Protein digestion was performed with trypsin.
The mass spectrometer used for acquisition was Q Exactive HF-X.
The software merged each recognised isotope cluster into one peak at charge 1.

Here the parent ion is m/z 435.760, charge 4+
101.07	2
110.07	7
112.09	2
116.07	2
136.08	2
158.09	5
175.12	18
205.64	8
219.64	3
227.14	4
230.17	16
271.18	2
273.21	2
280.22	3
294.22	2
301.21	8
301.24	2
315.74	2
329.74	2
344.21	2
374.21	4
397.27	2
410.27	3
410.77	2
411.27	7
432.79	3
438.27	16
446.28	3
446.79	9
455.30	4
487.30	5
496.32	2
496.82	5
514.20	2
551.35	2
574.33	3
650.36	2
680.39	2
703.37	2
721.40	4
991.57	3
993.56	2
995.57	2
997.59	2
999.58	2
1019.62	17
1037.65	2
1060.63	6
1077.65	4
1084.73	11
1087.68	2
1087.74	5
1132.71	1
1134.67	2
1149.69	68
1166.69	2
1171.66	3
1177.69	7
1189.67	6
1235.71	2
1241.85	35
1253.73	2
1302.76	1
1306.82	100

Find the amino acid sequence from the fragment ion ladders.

Precursor m/z = 435.760, charge = 4+, neutral mass = 1739.011 Da.

y series, read from the C-terminus, starting from water plus a proton (19.018):
y1 175.12: +156.10 = R
y3 374.21: +199.09 = perhaps A + Q (order unknown)
y4 487.30: +113.09 = L/I
y5 574.33: +87.03 = S
y6 703.37: +129.04 = E
y7 1060.63: +357.26 = K(+229.16)
y8 1189.67: +129.04 = E
y9 1302.76: +113.09 = L/I
MH+ minus the last y ion: 437.26 = perhaps A + H, after taking off the terminal +229.16 (order unknown)

b series, N-terminal end first, starting from the mass of a proton (1.007):
b1 301.21: +300.20 = A with the terminal +229.16
b2 438.27: +137.06 = H
b3 551.35: +113.08 = L/I
b4 680.39: +129.04 = E
b5 1037.65: +357.26 = K(+229.16)
b6 1166.69: +129.04 = E
b7 1253.73: +87.04 = S

Reading, N- to C-terminus: (+229.16)-AHLEK(+229.16)ESL[gap 199.09]R (unresolved stretches are given as masses). Any L could be I.

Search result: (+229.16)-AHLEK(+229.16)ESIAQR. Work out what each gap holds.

199.09 = AQ (calculated 199.096)
The peptide's calculated mass is 1739.010 Da.

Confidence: 99%
Annotated peaks:
175.12 → y1+
374.21 → y3+
487.30 → y4+
574.33 → y5+
703.37 → y6+
1060.63 → y7+
1189.67 → y8+
1302.76 → y9+
301.21 → b1+
438.27 → b2+
219.64 → b2++
551.35 → b3+
680.39 → b4+
1037.65 → b5+
1166.69 → b6+
1253.73 → b7+
158.09 → y1-NH3+
1171.66 → y8-H2O+
1235.71 → b7-H2O+
273.21 → a1+
410.27 → a2+
101.07 → Imm-Q
110.07 → Imm-H
112.09 → Imm-R-NH3
230.17 → intact tag